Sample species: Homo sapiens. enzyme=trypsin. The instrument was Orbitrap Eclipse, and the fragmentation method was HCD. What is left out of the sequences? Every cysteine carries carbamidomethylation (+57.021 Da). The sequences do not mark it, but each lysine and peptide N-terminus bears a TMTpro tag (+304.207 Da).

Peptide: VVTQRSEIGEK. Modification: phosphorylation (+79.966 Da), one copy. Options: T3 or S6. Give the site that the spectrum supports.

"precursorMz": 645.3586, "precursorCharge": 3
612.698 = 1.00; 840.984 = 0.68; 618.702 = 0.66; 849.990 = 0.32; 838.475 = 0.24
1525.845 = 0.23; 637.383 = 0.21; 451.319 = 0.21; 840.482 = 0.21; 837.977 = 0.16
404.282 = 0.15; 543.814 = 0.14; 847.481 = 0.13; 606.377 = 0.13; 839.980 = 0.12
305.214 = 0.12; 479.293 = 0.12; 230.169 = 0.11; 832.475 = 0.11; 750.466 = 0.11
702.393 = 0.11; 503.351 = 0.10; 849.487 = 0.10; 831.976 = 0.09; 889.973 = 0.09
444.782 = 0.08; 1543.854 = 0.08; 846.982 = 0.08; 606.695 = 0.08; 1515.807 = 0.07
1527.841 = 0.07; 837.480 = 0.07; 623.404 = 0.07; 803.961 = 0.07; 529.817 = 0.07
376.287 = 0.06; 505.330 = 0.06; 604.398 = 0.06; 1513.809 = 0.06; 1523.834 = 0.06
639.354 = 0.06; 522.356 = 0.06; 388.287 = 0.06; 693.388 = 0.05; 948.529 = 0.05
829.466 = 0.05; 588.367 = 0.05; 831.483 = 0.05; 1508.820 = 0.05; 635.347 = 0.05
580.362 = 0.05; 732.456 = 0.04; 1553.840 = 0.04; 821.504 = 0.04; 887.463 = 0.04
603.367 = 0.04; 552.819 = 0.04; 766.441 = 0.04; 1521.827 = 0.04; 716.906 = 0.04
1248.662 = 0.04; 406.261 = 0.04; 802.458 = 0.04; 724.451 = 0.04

On the basis of b(5)++ at 444.782 and b(3) at 604.398, the site that fits is S6, not T3. The peptide is VVTQRS[Phospho]EIGEK, with the modification on S6.

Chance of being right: 0.99
Marked peaks:
| m/z | ion |
|---|---|
| 305.214 | tag ion |
| 376.287 | a(1) |
| 404.282 | b(1) |
| 444.782 | b(5)++ |
| 451.319 | y(1) |
| 479.293 | b(6)-H3PO4++ |
| 503.351 | b(2) |
| 543.814 | b(7)-H3PO4++ |
| 552.819 | y(7)-H3PO4++ |
| 580.362 | y(2) |
| 604.398 | b(3) |
| 612.698 | prec-H3PO4+++ |
| 637.383 | y(3) |
| 639.354 | prec-H2O+++ |
| 693.388 | b(10)-H3PO4++ |
| 716.906 | y(10)-H3PO4++ |
| 732.456 | b(4) |
| 750.466 | y(4) |
| 948.529 | y(6)-H3PO4 |